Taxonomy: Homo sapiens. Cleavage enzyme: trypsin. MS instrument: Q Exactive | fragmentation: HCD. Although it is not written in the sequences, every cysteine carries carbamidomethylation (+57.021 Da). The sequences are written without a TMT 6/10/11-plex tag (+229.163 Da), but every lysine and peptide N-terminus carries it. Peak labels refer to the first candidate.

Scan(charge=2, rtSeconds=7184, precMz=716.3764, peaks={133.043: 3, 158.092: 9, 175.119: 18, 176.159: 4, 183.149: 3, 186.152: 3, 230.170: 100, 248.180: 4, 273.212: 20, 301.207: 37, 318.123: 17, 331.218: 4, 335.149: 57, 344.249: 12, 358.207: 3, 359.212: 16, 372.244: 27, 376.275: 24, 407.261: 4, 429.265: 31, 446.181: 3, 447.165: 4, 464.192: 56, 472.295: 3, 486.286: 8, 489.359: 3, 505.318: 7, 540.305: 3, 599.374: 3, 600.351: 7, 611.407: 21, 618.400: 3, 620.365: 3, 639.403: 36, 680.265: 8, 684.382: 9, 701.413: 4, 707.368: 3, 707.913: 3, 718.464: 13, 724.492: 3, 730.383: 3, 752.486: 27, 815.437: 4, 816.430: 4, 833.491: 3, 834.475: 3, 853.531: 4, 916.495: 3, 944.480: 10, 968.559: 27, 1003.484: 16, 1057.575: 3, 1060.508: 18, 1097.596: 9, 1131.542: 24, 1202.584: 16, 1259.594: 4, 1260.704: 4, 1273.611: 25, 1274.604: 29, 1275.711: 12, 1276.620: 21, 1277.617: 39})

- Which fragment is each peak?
  - y1, 175.119
- y2, 335.149
- y3, 464.192
- y5, 680.265
- y8, 1003.484
- y9, 1060.508
- y10, 1131.542
- b1, 301.207
- b2, 372.244
- b3, 429.265
- b5, 639.403
- b6, 752.486
- b7, 853.531
- b8, 968.559
- b9, 1097.596
- y1-NH3, 158.092
- y2-NH3, 318.123
- y3-H2O, 446.181
- y3-NH3, 447.165
- a1, 273.212
- a2, 344.249
- a5, 611.407
- a6, 724.492
- prec-H2O 2+, 707.368
- int PLLTD, 540.305
- imm. C(cam), 133.043
- intact tag, 230.170

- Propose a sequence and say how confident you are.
  AAGPLLTDECR
Match probability: 0.99
Likely co-fragmented peptide: QQISELEK (2+, m/z 716.92): y1 376.275, b2 486.286, y2 505.318, b3 599.374, y3 618.400, y5 834.475, b7 1057.575